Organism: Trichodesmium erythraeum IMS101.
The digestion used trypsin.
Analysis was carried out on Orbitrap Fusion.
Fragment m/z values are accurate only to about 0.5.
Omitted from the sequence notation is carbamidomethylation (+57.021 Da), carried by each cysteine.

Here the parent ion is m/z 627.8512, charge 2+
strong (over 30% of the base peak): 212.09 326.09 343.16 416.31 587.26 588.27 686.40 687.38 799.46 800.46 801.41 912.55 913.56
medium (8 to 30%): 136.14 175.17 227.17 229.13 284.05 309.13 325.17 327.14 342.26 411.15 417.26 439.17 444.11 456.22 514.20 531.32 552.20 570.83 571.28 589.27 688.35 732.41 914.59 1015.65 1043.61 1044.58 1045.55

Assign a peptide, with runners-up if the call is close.
- NPMILVGNGALR (prob. 99%)

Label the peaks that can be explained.
- y1, 175.17
- y4, 416.31
- y6, 587.26
- y7, 686.40
- y8, 799.46
- y9, 912.55
- y10, 1043.61
- y11^2, 570.83
- b2, 212.09
- b3, 343.16
- b4, 456.22
- y3-17, 342.26
- b3-18, 325.17
- b3-17, 326.09
- b4-17, 439.17
- b5-17, 552.20
- y4 13C, 417.26

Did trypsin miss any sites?
There are none.

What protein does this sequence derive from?
Acetolactate synthase, large subunit (Tery_1928, Q113Z1), residues 198 to 209.